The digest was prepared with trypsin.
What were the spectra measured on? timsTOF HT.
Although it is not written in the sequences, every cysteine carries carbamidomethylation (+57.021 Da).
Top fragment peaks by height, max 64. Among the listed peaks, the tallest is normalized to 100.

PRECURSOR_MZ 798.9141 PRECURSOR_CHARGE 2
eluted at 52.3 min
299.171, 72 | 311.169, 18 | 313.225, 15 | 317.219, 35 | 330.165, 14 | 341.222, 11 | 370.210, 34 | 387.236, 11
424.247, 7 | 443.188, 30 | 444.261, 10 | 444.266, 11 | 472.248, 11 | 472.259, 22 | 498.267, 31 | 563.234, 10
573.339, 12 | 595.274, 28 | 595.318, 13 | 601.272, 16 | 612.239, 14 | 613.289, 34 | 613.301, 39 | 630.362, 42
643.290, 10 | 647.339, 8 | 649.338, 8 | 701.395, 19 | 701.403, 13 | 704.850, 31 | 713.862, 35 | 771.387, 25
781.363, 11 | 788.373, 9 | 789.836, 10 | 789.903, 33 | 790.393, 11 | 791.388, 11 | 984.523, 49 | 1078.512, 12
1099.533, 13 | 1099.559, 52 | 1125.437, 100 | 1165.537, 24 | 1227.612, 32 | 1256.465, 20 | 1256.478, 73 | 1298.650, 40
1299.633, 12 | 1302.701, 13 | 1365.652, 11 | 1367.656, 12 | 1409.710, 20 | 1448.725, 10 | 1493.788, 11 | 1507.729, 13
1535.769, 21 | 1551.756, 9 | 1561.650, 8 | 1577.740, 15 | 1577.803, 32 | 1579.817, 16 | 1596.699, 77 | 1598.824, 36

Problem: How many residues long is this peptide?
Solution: The peptide is 16 residues long.

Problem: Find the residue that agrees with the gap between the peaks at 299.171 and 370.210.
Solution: The step is 71.039; alanine (A) has residue mass 71.037 and matches it.

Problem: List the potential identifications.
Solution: AVQAQDWPAGGQALGK
ID confidence: almost certain
Could also be: none

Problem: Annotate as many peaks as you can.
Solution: b_3 (299.171), y_3 (317.219), b_4 (370.210), internal QAQD (443.188), b_5 (498.267), y_6 (573.339), b_6-H2O (595.274), b_6 (613.289), y_7 (630.362), y_8 (701.395), y_14-H2O^2+ (704.850), y_14^2+ (713.862), b_7-H2O (781.363), p-H2O^2+ (789.903), p-NH3^2+ (790.393), y_10 (984.523), y_11 (1099.559), y_12 (1227.612), y_13 (1298.650)

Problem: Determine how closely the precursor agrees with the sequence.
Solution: Theoretical m/z = 798.9101, thus error = +5.0 ppm.

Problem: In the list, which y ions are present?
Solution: y3, y6, y7, y8, y10, y11, y12, y13 and y14.

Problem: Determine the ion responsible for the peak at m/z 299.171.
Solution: m/z: 299.171 | Ion: b_3 | Description: the first 3 residues (AVQ), charge 1+